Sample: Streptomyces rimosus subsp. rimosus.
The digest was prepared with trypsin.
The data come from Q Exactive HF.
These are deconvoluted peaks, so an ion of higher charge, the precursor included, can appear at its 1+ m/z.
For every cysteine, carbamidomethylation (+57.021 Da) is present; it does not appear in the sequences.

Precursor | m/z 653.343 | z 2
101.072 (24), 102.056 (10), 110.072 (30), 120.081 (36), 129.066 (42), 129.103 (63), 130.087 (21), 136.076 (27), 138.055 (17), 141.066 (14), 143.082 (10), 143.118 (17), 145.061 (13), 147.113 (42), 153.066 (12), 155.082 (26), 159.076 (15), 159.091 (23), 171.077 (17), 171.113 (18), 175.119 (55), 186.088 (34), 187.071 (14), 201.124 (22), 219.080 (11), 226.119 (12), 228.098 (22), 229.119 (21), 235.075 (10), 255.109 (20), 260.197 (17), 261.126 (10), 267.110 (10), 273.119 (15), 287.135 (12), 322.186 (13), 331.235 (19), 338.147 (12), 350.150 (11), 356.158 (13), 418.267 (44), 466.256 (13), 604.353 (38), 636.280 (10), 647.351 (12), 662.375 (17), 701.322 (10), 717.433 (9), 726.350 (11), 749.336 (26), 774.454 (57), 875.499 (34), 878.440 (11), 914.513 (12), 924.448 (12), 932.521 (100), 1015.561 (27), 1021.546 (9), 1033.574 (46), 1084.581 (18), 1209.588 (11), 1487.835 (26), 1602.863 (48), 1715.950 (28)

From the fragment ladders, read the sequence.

The uncharged mass of the precursor at m/z 653.343 (2+) is 1304.671 Da.

y ions in order from the C-terminus, measured from water plus a proton (19.018):
y1 147.113: +128.095 = K
y2 260.197: +113.084 = L/I
y3 331.235: +71.038 = A
y4 418.267: +87.032 = S
y6 717.433: +299.166 = a gap that fits L/I + W (order open)
y7 774.454: +57.021 = G
y8 875.499: +101.045 = T
y9 932.521: +57.022 = G
y10 1033.574: +101.053 = T
The last y ion falls 272.10 short of MH+, which corresponds to a stretch that the mass alone does not identify

b series, read from the N-terminus, beginning at a proton (1.007):
b 129.066: +128.059 = a gap that fits Q, or A + G (order open)
b 186.088: +57.022 = G
b 273.119: +87.031 = S

Together the steps give {128.059}GSTGTG{299.166}SALK, with each open stretch written as its mass. L stands for leucine or isoleucine, which have the same mass.

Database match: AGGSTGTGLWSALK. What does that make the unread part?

128.059 Da is AG, whose residues add up to 128.059.
299.166 Da is LW, whose residues add up to 299.163.
Total: 1304.672 Da calculated, 1304.671 Da from the precursor.

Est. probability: 0.99
Fragment annotation: 147.113: y1, 260.197: y2, 331.235: y3, 418.267: y4, 717.433: y6, 774.454: y7, 875.499: y8, 932.521: y9, 1033.574: y10, 129.066: b2, 186.088: b3, 273.119: b4, 129.103: y1-H2O, 130.087: y1-NH3, 914.513: y9-H2O, 1015.561: y10-H2O, 255.109: b4-H2O, 356.158: b5-H2O, 101.072: a2, 141.066: internal TG-H2O, 143.118: internal GL-CO, 145.061: internal GS, 159.076: internal TG, 171.113: internal GL, 159.091: Imm-W